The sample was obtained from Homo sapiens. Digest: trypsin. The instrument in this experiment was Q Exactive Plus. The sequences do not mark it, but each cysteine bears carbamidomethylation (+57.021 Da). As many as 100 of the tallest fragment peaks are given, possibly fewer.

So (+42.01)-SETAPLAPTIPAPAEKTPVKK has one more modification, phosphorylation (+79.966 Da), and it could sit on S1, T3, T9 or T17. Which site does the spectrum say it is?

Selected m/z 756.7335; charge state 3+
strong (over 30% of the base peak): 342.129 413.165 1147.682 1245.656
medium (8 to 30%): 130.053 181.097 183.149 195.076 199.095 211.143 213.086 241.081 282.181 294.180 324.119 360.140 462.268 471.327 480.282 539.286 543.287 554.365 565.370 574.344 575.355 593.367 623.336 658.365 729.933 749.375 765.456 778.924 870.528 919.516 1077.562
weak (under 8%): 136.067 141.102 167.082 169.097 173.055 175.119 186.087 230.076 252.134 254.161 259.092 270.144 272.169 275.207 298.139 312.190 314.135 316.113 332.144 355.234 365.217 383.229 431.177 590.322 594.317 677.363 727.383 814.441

ion(s): y11++ at 623.336, y9+ at 1077.562 and y11+ at 1245.656 | fits: T17 | does not fit: T9. When tested against b3+ at 360.140, y14++ at 778.924 and y11+ at 1245.656, the placement at T17 holds and the placement at T3 does not. b3+ at 360.140, y14++ at 778.924 and y11+ at 1245.656: consistent with T17, not with S1. The modification is assigned to T17: (+42.01)-SETAPLAPTIPAPAEKT(+79.97)PVKK.

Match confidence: 0.99
Assigned peaks: 141.102 is AP-CO internal; 169.097 is AP internal; 183.149 is PL-CO internal; 211.143 is PL internal; 241.081 is b2-H2O+; 252.134 is TAP-H2O internal; 259.092 is b2+; 270.144 is TAP internal; 275.207 is y2+; 282.181 is APL internal; 294.180 is PTI-H2O internal; 298.139 is PAE internal; 312.190 is PTI internal; 332.144 is a3+; 342.129 is b3-H2O+; 360.140 is b3+; 383.229 is TAPL internal; 413.165 is b4-H2O+; 431.177 is b4+; 471.327 is y4+; 480.282 is PLAPT internal; 539.286 is y9++; 554.365 is y5-H3PO4+; 574.344 is y11-H3PO4++; 593.367 is PLAPTI internal; 623.336 is y11++; 729.933 is y14-H3PO4++; 765.456 is y15-H3PO4++; 778.924 is y14++; 814.441 is y15++; 870.528 is y17-H3PO4++; 919.516 is y17++; 1077.562 is y9+; 1147.682 is y11-H3PO4+; 1245.656 is y11+